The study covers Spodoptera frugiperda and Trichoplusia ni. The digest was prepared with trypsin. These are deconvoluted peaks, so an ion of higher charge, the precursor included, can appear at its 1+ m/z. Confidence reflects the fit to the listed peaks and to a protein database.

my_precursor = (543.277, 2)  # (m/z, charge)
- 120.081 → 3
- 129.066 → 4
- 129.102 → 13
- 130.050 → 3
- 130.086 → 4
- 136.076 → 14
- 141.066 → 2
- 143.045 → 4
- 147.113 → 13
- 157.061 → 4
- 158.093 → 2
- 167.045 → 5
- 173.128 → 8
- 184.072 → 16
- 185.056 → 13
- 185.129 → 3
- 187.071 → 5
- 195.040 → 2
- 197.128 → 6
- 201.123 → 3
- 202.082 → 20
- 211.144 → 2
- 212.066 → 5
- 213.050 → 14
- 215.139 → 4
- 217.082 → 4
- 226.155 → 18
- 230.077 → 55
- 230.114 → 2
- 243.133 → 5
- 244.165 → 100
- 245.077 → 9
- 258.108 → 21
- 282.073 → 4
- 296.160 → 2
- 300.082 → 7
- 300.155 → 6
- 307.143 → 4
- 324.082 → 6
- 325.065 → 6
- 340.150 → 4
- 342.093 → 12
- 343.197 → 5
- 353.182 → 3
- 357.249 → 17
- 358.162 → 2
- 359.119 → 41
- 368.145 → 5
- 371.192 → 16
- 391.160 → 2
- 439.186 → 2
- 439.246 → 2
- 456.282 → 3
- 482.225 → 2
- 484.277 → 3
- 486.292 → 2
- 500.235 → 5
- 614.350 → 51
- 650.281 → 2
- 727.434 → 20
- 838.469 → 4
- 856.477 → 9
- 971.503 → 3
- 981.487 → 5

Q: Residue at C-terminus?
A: The residue is lysine (K).

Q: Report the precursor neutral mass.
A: It comes to 1084.539 Da, via (m/z − 1.00728) × 2.

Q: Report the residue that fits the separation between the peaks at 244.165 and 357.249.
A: For a gap of 113.084, the match is leucine or isoleucine (L/I), with residue mass 113.084.

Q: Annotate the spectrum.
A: 244.165: y2, 230.077: b2, 614.350: y6, 359.119: b3, 258.108: int AGE, 727.434: y7, 202.082: a2, 226.155: y2-H2O, 357.249: y3, 371.192: int EIAG, 213.050: b2-NH3, 129.102: y1-H2O, 147.113: y1, 342.093: b3-NH3, 856.477: y8, 245.077: int DE, 300.155: int GEL, 243.133: int EI, 187.071: int GE, 212.066: b2-H2O, 340.150: int DEI-H2O, 130.086: y1-NH3, 129.066: int AG, 838.469: y8-H2O, 217.082: int DE-CO, 215.139: int EI-CO, 185.129: int IA, 971.503: y9, 358.162: int DEI, 486.292: y4, 211.144: int LP

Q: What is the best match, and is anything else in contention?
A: NDEIAGELPK
Assignment confidence: secure, 99%